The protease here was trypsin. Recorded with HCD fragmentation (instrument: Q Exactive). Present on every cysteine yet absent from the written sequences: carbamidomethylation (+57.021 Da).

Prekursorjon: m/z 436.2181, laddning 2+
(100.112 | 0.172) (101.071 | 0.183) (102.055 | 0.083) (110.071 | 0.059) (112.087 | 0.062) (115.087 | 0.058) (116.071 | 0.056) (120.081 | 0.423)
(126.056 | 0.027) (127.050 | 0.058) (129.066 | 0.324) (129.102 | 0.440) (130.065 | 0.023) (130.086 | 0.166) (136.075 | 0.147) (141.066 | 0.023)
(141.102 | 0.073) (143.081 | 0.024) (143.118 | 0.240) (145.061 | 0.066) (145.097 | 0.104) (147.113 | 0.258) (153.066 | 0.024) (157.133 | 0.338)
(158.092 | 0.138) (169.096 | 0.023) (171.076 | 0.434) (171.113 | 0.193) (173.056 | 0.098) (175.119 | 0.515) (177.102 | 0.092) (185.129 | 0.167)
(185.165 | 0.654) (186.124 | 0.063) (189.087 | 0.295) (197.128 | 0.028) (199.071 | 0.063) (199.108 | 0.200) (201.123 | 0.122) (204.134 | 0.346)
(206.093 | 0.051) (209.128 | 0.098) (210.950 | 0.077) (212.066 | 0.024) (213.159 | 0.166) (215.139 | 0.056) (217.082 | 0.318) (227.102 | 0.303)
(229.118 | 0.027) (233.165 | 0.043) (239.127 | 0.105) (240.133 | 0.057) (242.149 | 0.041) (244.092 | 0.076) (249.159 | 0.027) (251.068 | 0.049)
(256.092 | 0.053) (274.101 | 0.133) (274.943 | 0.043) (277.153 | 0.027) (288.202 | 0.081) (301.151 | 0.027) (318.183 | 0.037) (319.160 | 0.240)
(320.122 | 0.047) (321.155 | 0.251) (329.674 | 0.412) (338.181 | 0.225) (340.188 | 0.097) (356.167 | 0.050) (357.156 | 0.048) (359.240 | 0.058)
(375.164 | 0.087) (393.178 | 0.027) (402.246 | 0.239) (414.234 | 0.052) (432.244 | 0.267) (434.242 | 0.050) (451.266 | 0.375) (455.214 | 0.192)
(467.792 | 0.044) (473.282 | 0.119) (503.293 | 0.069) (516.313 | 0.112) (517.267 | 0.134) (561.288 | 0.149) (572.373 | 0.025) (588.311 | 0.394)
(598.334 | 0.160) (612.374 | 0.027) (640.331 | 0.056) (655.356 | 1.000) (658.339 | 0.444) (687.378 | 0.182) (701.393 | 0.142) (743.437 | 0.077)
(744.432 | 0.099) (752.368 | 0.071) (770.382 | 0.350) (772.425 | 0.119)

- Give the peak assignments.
    175.12 y1 +R
  338.18 y2 +Y
  451.27 y3 +I
  598.33 y4 +F
  655.36 y5 +G
  770.38 y6 +D
  217.08 b2 +TD
  274.10 b3 +G
  158.09 y1-NH3
  321.16 y2-NH3
  434.24 y3-NH3
  752.37 y6-H2O
  199.07 b2-H2O
  256.09 b3-H2O
  189.09 a2
  318.18 int. GFI
  320.12 int. DGF
  112.09 imm. R-NH3
  120.08 imm. F
  136.08 imm. Y

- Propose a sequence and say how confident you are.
  TDGFIYR
Reliability: 99%

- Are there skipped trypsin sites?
  Missed sites: 0.

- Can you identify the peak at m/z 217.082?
  m/z 217.082, ion b2, the first 2 residues (TD), charge 1+.

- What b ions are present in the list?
  b2 and b3.